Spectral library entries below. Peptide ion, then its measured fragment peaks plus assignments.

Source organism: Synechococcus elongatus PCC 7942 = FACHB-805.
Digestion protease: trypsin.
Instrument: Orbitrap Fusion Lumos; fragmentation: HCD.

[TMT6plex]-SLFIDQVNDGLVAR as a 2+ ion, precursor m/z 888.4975
• 110.071 ... 444
• 112.087 ... 151 = imm. R-NH3
• 115.087 ... 167
• 116.071 ... 271
• 120.081 ... 625 = imm. F
• 136.076 ... 382
• 155.082 ... 117
• 159.092 ... 119
• 169.097 ... 155
• 175.119 ... 634 = y1+
• 183.149 ... 178
• 201.124 ... 114
• 211.145 ... 133
• 217.134 ... 135
• 226.119 ... 111
• 227.104 ... 124
• 228.135 ... 112 = internal QV
• 230.170 ... 1000 = cleaved tag
• 273.213 ... 116
• 317.202 ... 330 = b1+
• 343.255 ... 128
• 402.292 ... 122 = a2+
• 414.292 ... 212
• 430.287 ... 256 = b2+
• 515.330 ... 648 = y5+
• 540.301 ... 139
• 561.361 ... 118
• 577.355 ... 276 = b3+
• 690.438 ... 145 = b4+
• 805.468 ... 330 = b5+
• 933.522 ... 137 = b6+
• 971.528 ... 306 = y9+
• 1086.552 ... 188 = y10+
• 1199.645 ... 146 = y11+
• 1346.700 ... 115 = y12+
• 1546.817 ... 114
• 1617.867 ... 229
• 1618.873 ... 370
• 1619.856 ... 130
• 1620.866 ... 184
Assignment confidence: secure, 99%

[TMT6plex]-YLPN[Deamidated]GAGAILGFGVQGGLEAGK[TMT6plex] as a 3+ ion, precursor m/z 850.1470
• 110.071 ... 284
• 120.081 ... 862 = imm. F
• 136.076 ... 297 = imm. Y
• 159.092 ... 131
• 171.113 ... 122 = internal LG
• 175.119 ... 186
• 183.149 ... 104
• 205.097 ... 127 = internal GF
• 228.134 ... 116 = internal VQ
• 230.170 ... 507 = cleaved tag
• 262.119 ... 127 = internal GFG
• 376.276 ... 213 = y1+
• 393.233 ... 172 = b1+
• 423.731 ... 138
• 433.297 ... 483 = y2+
• 452.242 ... 264
• 487.761 ... 256
• 504.334 ... 632 = y3+
• 506.317 ... 468 = b2+
• 544.302 ... 128
• 583.308 ... 103
• 633.376 ... 461 = y4+
• 717.452 ... 120
• 718.398 ... 385 = b4+
• 746.461 ... 134 = y5+
• 775.418 ... 160 = b5+
• 787.404 ... 104
• 803.482 ... 230 = y6+
• 846.457 ... 108 = b6+
• 860.503 ... 794 = y7+
• 903.480 ... 229 = b7+
• 946.515 ... 159 = a8+
• 971.535 ... 204 = y8-NH3+
• 974.513 ... 1000 = b8+
• 988.561 ... 369 = y8+
• 1087.597 ... 524 = b9+
• 1144.653 ... 146 = y10+
• 1200.685 ... 156 = b10+
• 1257.702 ... 194 = b11+
• 1348.748 ... 113 = y12+
Assignment confidence: secure, 98%

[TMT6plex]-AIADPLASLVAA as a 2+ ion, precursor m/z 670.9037
• 110.071 ... 38
• 120.081 ... 97
• 136.076 ... 36
• 143.118 ... 43 = internal VA-CO
• 159.077 ... 34 = internal AS
• 161.092 ... 48 = y2+
• 171.113 ... 66 = internal VA
• 173.129 ... 35 = internal SL-CO
• 175.119 ... 38
• 183.149 ... 82 = internal PL-CO
• 185.165 ... 36
• 201.124 ... 46 = internal SL
• 211.144 ... 37 = internal PL
• 230.171 ... 111 = cleaved tag
• 254.150 ... 37
• 300.682 ... 35
• 301.208 ... 34 = b1+
• 343.254 ... 35
• 349.208 ... 664
• 351.203 ... 61
• 376.276 ... 51
• 377.239 ... 31
• 391.752 ... 35
• 405.750 ... 183
• 414.292 ... 65 = b2+
• 441.269 ... 114
• 472.297 ... 43
• 475.779 ... 48
• 484.784 ... 34
• 485.329 ... 61 = b3+
• 543.334 ... 60
• 557.386 ... 75
• 600.356 ... 1000 = b4+
• 689.367 ... 33
• 697.409 ... 335 = b5+
• 760.404 ... 42
• 810.493 ... 164 = b6+
• 881.530 ... 90 = b7+
• 950.551 ... 327 = b8-H2O+
• 968.562 ... 195 = b8+
Assignment confidence: secure, 99%